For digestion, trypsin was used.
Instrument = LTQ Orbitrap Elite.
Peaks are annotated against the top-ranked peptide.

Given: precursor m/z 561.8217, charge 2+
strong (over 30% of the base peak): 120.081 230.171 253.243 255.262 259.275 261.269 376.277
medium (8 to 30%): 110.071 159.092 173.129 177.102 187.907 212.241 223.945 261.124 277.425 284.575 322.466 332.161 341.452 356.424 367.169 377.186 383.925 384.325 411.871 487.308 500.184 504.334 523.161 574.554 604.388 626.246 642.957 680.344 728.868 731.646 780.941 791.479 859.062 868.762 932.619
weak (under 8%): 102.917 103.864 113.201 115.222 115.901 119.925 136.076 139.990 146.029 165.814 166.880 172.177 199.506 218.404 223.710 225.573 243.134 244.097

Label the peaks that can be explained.
376.277: y(1) +K(+229.16)
504.334: y(2) +Q
791.479: y(5) +SSI
261.124: b(2) +(+42.01)-AF
332.161: b(3) +A
487.308: y(2)-NH3
120.081: imm. F
230.171: whole tag

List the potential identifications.
1) (+42.01)-AFASSIQK(+229.16): 95%

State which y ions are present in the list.
y1, y2 and y5.

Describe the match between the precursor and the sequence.
We calculate m/z 561.8215, so the error is +0.4 ppm.

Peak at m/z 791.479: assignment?
The ion observed at m/z 791.479 is y(5). It represents the last 5 residues (SSIQK), charge 1+.